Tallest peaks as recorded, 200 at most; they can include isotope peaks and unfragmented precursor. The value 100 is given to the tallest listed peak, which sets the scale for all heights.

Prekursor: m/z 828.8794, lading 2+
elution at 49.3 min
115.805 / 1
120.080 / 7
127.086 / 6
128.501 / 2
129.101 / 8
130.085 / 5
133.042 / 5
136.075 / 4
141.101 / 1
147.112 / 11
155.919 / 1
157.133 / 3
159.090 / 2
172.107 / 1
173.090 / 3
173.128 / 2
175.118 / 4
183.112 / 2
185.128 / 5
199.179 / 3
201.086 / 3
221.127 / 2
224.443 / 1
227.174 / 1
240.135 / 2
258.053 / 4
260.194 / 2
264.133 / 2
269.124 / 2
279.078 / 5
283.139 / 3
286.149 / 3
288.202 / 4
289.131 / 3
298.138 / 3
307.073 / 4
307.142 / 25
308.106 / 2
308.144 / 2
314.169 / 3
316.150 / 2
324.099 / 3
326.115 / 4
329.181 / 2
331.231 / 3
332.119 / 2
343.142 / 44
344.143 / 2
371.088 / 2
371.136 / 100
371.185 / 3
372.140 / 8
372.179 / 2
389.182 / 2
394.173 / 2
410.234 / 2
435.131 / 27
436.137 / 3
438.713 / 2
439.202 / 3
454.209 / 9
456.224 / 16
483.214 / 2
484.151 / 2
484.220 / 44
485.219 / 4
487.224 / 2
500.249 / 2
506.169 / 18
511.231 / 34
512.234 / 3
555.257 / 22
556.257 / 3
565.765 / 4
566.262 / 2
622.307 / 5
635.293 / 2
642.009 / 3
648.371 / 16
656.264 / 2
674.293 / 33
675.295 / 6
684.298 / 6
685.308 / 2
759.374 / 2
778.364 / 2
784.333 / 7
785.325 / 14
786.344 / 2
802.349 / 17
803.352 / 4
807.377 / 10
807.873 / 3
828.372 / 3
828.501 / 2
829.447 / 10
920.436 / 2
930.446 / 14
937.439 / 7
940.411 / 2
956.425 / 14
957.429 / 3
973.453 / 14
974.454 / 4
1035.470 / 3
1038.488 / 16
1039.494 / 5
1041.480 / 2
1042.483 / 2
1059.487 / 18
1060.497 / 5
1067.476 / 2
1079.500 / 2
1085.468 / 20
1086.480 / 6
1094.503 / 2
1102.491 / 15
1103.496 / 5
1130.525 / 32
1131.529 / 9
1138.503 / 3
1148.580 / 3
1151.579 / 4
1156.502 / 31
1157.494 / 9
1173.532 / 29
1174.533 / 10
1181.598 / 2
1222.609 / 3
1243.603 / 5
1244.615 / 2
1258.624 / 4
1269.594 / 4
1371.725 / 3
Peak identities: 147.112 (y1 +K), 260.194 (y2 +L), 331.231 (y3 +A), 648.371 (y6 +PGY), 937.439 (y8 +C(+57.02)E), 1038.488 (y9 +T), 1151.579 (y10 +L), 1222.609 (y11 +A), 307.073 (b2 +C(+39.99)Y), 435.131 (b3 +Q), 506.169 (b4 +A), 129.101 (y1-H2O), 130.085 (y1-NH3), 511.231 (y9-NH3++), 279.078 (a2), 133.042 (imm C(cam)), 136.075 (imm Y), 436.137 (b3 isotope), 1039.494 (y9 isotope)
First choice: C(+39.99)YQALTC(+57.02)EPGYALK [0.40]

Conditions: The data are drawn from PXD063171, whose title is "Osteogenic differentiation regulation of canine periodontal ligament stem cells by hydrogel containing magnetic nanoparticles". Origin (species): Canis lupus lupus. Sample details: material: periodontal ligament stem cells. The proteins had been digested by trypsin. The peptides were measured on Q Exactive.